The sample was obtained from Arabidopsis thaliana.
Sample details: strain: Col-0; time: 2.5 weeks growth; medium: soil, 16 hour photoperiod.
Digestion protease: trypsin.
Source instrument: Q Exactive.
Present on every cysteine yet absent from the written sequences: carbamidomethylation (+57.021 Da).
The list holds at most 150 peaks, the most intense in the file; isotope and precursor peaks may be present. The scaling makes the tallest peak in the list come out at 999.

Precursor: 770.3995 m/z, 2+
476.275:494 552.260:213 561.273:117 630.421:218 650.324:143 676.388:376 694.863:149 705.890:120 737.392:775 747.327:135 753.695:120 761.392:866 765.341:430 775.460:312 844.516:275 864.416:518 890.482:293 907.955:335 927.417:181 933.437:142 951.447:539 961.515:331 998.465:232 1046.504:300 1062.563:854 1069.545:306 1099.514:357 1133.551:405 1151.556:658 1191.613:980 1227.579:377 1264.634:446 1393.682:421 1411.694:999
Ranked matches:
  KGYETADVSISLEK (very strong)
Elemental formula: C67H110N16O25 | Theoretical neutral mass: 1538.7828 Da | Error: +1.1 ppm | Matched intensity: 73% | Bonds covered: 12 of 13 | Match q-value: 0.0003 | Precursor neutral mass: 1538.784 Da
Fragment matches: y13 = 1411.694; y11 = 1191.613; precursor-H2O²⁺ = 761.392; y10 = 1062.563; b11 = 1151.556; b9 = 951.447; b8 = 864.416; y4 = 476.275; b12 = 1264.634; b7 = 765.341; b13 = 1393.682; b11-H2O = 1133.551; y6 = 676.388; y9 = 961.515; y7 = 775.460; b10-H2O = 1046.504; y8 = 890.482; b6 = 650.324; b9-H2O = 933.437; b7-H2O = 747.327; b5-H2O = 561.273